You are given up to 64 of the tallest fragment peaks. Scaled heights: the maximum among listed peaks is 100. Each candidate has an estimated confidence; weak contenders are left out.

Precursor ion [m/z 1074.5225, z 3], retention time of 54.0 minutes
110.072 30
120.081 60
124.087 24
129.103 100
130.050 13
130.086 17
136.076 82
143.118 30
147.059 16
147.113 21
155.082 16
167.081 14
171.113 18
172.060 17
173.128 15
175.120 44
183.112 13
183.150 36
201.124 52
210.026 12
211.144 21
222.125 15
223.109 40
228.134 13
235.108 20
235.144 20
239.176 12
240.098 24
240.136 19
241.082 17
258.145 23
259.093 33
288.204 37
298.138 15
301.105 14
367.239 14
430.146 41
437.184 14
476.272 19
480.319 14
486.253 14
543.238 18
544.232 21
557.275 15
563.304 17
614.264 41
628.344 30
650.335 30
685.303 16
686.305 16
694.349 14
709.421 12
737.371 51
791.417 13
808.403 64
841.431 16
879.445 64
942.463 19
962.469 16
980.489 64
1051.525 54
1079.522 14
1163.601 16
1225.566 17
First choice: DIKEKLC(+71.04)YVALDFEQEM(+15.99)ATVASSSSLEK
Conf.: less likely, 30%
Labelled peaks:
m/z 129.103: y1-H2O
m/z 136.076: immonium Y
m/z 808.403: y8
m/z 120.081: immonium F
m/z 201.124: a2
m/z 737.371: y7
m/z 650.335: y6
m/z 258.145: y2-H2O
m/z 147.113: y1
m/z 476.272: y4
m/z 130.086: y1-NH3
m/z 563.304: y5
m/z 1163.601: b9
m/z 437.184: int. C(+71.04)YV
m/z 486.253: b4
m/z 1079.522: y20++
m/z 709.421: b6-H2O

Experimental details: The biological source of the sample is Homo sapiens. Sample conditions: material: nucleus pulposus cells; extract: co-immunoprecipitate, SDS-PAGE in-gel digest. Digestion protease: trypsin. Acquired on Q Exactive with HCD.